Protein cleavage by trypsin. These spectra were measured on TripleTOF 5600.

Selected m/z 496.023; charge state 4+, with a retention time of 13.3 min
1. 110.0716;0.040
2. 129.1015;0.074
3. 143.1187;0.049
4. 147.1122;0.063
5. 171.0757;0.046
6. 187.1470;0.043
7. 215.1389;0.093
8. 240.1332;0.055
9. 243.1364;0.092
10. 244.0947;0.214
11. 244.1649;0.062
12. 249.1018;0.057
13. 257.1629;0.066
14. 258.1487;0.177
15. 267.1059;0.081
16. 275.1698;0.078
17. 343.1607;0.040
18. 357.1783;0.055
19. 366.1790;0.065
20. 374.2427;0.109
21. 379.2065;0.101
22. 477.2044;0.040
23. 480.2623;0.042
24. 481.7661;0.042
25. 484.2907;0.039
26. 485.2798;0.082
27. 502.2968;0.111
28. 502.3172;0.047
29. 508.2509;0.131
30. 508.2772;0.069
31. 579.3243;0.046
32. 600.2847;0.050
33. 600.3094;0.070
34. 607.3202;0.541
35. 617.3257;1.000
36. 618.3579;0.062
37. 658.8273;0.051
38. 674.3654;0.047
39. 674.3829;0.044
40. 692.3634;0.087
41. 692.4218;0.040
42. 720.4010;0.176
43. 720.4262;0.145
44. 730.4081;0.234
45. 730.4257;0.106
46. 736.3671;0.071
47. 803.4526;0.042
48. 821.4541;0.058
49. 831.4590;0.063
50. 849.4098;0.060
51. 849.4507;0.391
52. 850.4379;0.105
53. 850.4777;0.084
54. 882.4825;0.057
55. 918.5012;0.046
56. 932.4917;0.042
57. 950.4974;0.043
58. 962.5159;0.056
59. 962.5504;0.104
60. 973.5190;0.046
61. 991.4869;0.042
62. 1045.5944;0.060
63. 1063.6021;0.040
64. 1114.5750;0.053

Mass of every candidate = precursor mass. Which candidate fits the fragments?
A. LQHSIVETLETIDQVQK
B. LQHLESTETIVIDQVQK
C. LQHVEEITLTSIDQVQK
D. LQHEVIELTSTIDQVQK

Option: D; peptide: LQHEVIELTSTIDQVQK.

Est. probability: 99%
Peak assignments: 110.0716 = imm(H), 129.1015 = y1-H2O, 147.1122 = y1, 215.1389 = internal LT, 243.1364 = y4-NH3++, 244.0947 = internal DQ, 258.1487 = y2-NH3, 267.1059 = internal HE, 275.1698 = y2, 343.1607 = internal DQV, 357.1783 = internal IDQ, 366.1790 = internal HEV, 374.2427 = y3, 379.2065 = b3, 481.7661 = b8++, 484.2907 = y4-H2O, 485.2798 = y4-NH3, 502.2968 = y4, 508.2509 = b4, 579.3243 = a5, 600.3094 = y5-NH3, 607.3202 = b5, 617.3257 = y5, 674.3654 = b12-NH3++, 720.4010 = b6, 730.4081 = y6, 821.4541 = a7, 831.4590 = y7, 849.4507 = b7, 918.5012 = y8, 962.5159 = b8